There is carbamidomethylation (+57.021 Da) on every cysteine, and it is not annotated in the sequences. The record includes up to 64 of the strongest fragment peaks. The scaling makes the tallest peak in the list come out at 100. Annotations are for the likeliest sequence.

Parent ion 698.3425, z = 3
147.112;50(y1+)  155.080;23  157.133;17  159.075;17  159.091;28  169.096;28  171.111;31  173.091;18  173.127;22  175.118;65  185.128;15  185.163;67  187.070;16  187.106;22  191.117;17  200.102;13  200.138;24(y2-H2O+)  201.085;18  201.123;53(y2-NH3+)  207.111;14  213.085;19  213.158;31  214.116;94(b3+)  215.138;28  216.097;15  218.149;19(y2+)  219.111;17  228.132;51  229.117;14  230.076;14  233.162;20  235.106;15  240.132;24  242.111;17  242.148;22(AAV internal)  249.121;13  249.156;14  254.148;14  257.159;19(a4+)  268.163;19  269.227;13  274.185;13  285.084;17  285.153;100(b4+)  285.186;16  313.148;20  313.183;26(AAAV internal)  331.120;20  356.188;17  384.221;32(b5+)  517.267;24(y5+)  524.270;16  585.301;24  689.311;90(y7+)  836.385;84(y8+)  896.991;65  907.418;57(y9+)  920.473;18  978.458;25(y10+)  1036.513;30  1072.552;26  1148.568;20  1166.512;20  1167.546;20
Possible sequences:
1. AAAAVAAASATASTAAFGDNNAAK: 90%
Molecular formula: C87H141N27O33; Theoretical neutral mass: 2092.0185 Da; Explained intensity: 39%; Backbone bonds with an ion: 10 of 23; Protein's organism: Phaeocystis antarctica; Precursor neutral mass: 2092.006 Da

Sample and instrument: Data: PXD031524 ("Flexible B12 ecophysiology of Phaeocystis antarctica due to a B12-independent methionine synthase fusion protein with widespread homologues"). Species sampled: Phaeocystis antarctica. For digestion, trypsin was used. MS used: Q Exactive.